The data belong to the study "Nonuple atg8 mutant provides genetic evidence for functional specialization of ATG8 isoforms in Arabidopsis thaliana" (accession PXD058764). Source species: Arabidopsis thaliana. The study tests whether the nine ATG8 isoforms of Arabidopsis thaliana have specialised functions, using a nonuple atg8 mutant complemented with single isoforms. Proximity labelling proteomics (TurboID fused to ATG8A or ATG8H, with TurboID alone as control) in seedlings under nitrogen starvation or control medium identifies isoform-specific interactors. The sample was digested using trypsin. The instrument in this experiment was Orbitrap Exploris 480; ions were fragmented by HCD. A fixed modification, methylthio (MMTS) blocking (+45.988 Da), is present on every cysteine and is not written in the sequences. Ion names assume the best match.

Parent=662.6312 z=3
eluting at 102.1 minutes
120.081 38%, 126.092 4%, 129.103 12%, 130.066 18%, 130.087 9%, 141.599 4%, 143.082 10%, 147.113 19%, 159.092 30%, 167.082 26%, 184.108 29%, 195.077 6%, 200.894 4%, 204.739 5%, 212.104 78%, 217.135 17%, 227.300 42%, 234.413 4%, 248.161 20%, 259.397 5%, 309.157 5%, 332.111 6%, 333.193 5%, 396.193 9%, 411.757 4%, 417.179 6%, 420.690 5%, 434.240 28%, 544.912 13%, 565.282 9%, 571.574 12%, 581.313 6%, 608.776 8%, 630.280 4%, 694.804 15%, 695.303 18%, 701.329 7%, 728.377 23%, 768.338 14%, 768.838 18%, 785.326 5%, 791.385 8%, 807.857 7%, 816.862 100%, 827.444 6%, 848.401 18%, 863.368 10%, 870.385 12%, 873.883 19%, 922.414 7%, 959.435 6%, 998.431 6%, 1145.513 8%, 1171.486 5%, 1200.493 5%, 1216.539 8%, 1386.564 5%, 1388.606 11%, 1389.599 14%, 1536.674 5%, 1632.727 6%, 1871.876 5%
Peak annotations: none made
Call: no peptide assigned